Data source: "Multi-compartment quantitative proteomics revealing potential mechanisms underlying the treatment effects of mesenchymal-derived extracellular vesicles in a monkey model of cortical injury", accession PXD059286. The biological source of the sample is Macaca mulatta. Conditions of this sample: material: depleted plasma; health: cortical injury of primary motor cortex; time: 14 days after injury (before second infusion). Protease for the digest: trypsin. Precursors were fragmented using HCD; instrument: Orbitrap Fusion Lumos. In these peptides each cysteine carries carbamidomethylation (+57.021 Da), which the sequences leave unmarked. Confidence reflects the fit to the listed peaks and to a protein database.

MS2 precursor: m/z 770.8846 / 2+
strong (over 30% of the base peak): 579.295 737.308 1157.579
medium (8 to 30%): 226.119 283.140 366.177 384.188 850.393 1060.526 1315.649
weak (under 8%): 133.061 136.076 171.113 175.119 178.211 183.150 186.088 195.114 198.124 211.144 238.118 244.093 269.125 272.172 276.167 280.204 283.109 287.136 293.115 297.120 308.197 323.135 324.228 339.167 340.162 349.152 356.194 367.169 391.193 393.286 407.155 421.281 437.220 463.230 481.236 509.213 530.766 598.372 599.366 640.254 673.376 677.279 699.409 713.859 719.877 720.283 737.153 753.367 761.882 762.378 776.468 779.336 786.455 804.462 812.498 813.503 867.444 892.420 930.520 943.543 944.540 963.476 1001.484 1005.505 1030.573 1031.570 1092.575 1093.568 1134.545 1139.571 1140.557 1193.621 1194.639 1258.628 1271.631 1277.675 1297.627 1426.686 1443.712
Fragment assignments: 175.119: y1 +R, 509.213: y4 +SCS, 640.254: y5 +M, 737.308: y6 +P, 850.393: y7 +L, 963.476: y8 +L, 1060.526: y9 +P, 530.766: y9 2+, 1157.579: y10 +P, 579.295: y10 2+, 1258.628: y11 +T, 1315.649: y12 +G, 1443.712: y13 +Q, 226.119: b2 +PQ, 283.140: b3 +G, 384.188: b4 +T, 481.236: b5 +P, 804.462: b8 +PLL, 720.283: y6-NH3, 1139.571: y10-H2O, 1140.557: y10-NH3, 1426.686: y13-NH3, 366.177: b4-H2O, 463.230: b5-H2O, 786.455: b8-H2O, 198.124: a2, 356.194: a4, 776.468: a8, 761.882: p-H2O 2+, 762.378: p-NH3 2+, 183.150: int PL-CO, 186.088: int QG, 195.114: int PP, 211.144: int PL, 269.125: int QGT-H2O, 287.136: int QGT, 308.197: int PPL, 324.228: int PLL, 421.281: int PPLL
Plausible peptides:
  PQGTPPLLPMSCSR | 0.99
Mods: only the fixed ones; Calculated monoisotopic mass: 1539.7538 Da; Precursor error: +0.6 ppm; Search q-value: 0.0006; Termini: one end was not made by the enzyme; Order not shown by the fragments: S11-S13